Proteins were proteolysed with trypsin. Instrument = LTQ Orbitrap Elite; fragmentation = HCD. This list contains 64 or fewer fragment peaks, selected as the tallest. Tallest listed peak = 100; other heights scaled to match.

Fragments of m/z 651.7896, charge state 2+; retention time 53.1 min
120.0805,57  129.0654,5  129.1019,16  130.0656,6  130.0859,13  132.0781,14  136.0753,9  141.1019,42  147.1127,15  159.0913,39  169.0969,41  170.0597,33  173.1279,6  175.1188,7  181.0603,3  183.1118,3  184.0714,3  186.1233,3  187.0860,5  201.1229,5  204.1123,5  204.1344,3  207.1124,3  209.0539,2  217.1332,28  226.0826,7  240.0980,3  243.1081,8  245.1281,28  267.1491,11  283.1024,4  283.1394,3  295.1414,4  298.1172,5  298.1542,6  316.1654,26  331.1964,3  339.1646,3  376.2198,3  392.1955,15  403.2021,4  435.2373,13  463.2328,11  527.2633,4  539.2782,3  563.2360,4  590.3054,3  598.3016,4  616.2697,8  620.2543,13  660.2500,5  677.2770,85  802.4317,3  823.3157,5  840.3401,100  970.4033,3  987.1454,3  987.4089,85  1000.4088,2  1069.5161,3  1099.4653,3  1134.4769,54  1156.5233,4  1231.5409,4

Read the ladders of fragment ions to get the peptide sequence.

Precursor neutral mass is 1301.565 Da (m/z 651.7896, charge state 2+).

y ladder, starting at 19.018 for water plus a proton, read from the C-terminus:
y1 175.1188: +156.1010 = R
y? 403.2021: +228.0833 = a gap (could be M + P, or N + N, in either order)
y? 563.2360: +160.0339 = C(+57.02)
y? 620.2543: +57.0183 = G
y? 677.2770: +57.0227 = G
y? 840.3401: +163.0631 = Y
y? 987.4089: +147.0688 = F
y? 1134.4769: +147.0680 = F
y? 1231.5409: +97.0640 = P
From: last y ion; to: whole peptide (MH+); difference: 71.03 = A

With a proton (1.007) as the starting point, the b ladder from the N-terminus reads:
b2 169.0969: +168.0896 = a gap (could be A + P, in either order)
b3 316.1654: +147.0685 = F
b4 463.2328: +147.0674 = F

Putting the steps together: APFFYGGC[Carbamidomethyl]{228.0833}R. This is not a full sequence.

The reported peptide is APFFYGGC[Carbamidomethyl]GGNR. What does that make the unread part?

Gap 228.0833 -> GGN (228.086)
Calculated mass 1301.561 Da; observed 1301.565 Da.

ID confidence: secure, 99%
Peak annotations: F immonium at 120.0805, Y immonium at 136.0753, a2 at 141.1019, b2 at 169.0969, y1 at 175.1188, PF-28 internal at 217.1332, PF internal at 245.1281, FF-28 internal at 267.1491, FF internal at 295.1414, b3-18 at 298.1542, b3 at 316.1654, PFF internal at 392.1955, y4 at 403.2021, a4 at 435.2373, b4 at 463.2328, y5 at 563.2360, y11(2+) at 616.2697, y6 at 620.2543, y7-17 at 660.2500, y7 at 677.2770, y8-17 at 823.3157, y8 at 840.3401, y9 at 987.4089, y10 at 1134.4769, y11 at 1231.5409